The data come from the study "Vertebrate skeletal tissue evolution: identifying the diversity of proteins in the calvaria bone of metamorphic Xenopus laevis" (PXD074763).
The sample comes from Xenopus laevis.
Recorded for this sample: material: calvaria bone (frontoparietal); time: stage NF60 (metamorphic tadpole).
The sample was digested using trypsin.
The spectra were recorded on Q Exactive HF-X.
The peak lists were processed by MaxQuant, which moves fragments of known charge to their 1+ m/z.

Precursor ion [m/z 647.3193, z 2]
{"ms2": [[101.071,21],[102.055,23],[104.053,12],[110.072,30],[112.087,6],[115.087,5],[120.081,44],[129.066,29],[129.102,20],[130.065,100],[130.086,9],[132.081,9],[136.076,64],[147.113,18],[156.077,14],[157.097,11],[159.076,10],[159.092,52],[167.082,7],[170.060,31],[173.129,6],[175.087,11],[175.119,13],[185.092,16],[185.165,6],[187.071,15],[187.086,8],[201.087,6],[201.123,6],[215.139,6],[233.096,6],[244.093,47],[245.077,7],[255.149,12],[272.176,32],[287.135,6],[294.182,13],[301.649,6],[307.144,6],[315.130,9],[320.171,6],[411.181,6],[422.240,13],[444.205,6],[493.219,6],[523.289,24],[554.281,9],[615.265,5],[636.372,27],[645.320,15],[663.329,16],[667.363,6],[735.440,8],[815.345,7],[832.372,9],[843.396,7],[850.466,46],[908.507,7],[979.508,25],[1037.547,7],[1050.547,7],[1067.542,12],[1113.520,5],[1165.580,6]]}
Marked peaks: {"y1+ +K": 147.113, "y2+ +F": 294.182, "y4+ +GA": 422.240, "y5+ +T": 523.289, "y6+ +I": 636.372, "y7+ +V": 735.440, "y8+ +D": 850.466, "y9+ +E": 979.508, "y10+ +A": 1050.547, "y11+ +D": 1165.580, "b2+ +GA": 129.066, "b3+ +D": 244.093, "b4+ +A": 315.130, "y1-H2O+": 129.102, "y1-NH3+": 130.086, "a2+": 101.071, "a4+": 287.135, "imm(E)": 102.055, "imm(F)": 120.081}
Best candidate: GADAEDVITGAFK (very strong, 99%)
Mods: none; Monoisotopic mass: 1292.6248 Da; Precursor error: -0.6 ppm; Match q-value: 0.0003; Observed mass: 1292.624 Da